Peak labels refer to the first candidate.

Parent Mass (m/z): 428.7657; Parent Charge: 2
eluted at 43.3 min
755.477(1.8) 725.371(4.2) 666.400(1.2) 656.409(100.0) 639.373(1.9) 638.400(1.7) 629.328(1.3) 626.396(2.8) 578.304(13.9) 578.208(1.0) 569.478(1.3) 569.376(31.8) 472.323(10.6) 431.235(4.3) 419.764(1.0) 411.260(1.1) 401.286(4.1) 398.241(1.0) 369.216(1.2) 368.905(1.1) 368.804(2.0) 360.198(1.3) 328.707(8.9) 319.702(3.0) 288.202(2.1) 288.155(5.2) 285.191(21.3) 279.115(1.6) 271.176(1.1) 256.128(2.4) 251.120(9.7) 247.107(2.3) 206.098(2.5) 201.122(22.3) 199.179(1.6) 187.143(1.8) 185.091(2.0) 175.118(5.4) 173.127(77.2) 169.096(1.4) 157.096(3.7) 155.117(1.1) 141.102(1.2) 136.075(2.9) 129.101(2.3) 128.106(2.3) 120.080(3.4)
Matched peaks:
175.118: y1 +R
288.202: y2 +L
401.286: y3 +L
472.323: y4 +A
569.376: y5 +P
285.191: y5^2+
656.409: y6 +S
328.707: y6^2+
755.477: y7 +V
201.122: b2 +TV
288.155: b3 +S
271.176: y2-NH3
638.400: y6-H2O
319.702: y6-H2O^2+
173.127: a2
419.764: parent-H2O^2+
141.102: internal PA-CO
157.096: internal SP-CO
169.096: internal PA
185.091: internal SP
256.128: internal SPA
First choice: TVSPALLR
Confidence: 99%
Modifications: none | Calculated mass: 855.5178 Da | Precursor mass error: -1.1 ppm | Matched intensity: 81% | Backbone bonds with an ion: 7 of 7 | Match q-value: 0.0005 | Measured neutral mass: 855.517 Da | Order not shown by the fragments: none
Apparently also in the isolation window: MFFAQGR (2+, m/z 428.71): b2 279.115, y3 360.198, y4 431.235, y5 578.304, y6 725.371

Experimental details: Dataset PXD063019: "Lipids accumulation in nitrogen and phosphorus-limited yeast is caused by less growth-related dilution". The study covers Yarrowia lipolytica and Rhodotorula toruloides. Sample conditions: strain: IFO0880; material: cells; method: label-free data-dependent acquisition, Orbitrap Fusion Lumos. Proteins were proteolysed with trypsin. Precursor fragmentation: HCD.